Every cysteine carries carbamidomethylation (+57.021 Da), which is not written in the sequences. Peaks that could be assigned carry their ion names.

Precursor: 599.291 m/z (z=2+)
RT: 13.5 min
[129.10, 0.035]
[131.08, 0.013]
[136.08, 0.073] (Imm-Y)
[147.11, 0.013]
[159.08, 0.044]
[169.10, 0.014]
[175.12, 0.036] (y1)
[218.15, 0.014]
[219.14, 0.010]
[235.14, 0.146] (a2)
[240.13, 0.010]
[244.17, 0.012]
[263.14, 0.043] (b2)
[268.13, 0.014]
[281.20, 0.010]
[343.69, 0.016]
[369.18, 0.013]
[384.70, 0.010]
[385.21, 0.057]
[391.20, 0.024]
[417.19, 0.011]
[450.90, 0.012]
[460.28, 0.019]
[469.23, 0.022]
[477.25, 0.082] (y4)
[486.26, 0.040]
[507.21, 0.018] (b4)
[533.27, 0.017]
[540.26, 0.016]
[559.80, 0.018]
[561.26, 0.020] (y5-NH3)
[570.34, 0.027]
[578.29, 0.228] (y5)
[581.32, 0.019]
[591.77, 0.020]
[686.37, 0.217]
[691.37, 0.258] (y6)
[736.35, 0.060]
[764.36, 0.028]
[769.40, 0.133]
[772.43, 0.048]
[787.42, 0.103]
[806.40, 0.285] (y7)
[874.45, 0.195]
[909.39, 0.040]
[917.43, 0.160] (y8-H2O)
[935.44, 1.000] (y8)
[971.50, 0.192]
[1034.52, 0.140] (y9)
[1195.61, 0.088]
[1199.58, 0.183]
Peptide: YVEDITSTNR (very high, 99%)
Calculated mass: 1196.5673 Da
Cleavages seen: 7 of 9
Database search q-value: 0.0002
Protein: ACT domain-containing protein (CHLRE_01g055453v5, A0A2K3E8D8)
Neutral mass: 1196.567 Da

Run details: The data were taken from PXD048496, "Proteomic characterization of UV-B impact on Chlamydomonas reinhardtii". Species: Chlamydomonas reinhardtii. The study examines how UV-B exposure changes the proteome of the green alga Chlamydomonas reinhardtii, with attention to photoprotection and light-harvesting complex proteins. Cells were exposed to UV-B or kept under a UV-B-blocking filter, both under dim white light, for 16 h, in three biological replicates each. Recorded for this sample: material: cells, membrane-enriched pellet; treatment: UV-B; time: 16 h; medium: High Salt Medium. Protease: trypsin. Which instrument? Q Exactive HF.